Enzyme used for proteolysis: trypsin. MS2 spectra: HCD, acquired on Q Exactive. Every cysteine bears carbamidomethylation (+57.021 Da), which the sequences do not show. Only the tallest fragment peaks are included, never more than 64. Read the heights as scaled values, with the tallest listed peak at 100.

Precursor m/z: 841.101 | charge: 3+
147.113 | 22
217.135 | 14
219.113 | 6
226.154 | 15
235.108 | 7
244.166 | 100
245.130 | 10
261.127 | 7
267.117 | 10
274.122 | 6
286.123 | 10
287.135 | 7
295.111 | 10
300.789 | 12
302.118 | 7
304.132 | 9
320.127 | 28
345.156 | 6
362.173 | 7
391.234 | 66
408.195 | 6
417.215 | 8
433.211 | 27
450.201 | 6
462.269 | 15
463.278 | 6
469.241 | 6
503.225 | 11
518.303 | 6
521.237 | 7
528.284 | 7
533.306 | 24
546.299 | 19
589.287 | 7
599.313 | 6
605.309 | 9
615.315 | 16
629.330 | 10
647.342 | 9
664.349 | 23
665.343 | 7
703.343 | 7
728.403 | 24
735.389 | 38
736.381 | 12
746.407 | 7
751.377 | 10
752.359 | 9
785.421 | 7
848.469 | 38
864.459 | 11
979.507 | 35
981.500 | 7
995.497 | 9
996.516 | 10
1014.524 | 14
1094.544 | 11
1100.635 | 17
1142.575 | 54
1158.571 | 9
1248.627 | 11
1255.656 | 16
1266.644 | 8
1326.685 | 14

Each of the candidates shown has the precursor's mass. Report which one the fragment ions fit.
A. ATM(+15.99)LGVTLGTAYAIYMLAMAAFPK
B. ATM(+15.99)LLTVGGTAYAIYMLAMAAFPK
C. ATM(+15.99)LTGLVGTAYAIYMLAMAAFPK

ATM(+15.99)LLTVGGTAYAIYMLAMAAFPK, option B.

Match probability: 0.99
Ion assignments: y2+ 244.166; y3+ 391.234; y10+ 1142.575; y7+ 735.389; y8+ 848.469; y9+ 979.507; b3+ 320.127; b4+ 433.211; b7-H2O+ 728.403; y5+ 533.306; y6+ 664.349; y1+ 147.113; b5+ 546.299; y11+ 1255.656; y4+ 462.269; y2-H2O+ 226.154; y12+ 1326.685; internal ML-CO 217.135; b11-H2O+ 1014.524; b13-H2O+ 1248.627; b6-H2O+ 629.330; internal YM 295.111; internal ML 245.130; internal YM-CO 267.117; b6+ 647.342; b13+ 1266.644; b7+ 746.407; internal GGTA 287.135; b3-H2O+ 302.118; internal AY 235.108; b8-H2O+ 785.421; internal TM(+15.99)L 362.173; internal M(+15.99)L 261.127; b5-H2O+ 528.284; internal IYM 408.195; internal AMA 274.122; a5+ 518.303; internal AF 219.113; internal AMAA 345.156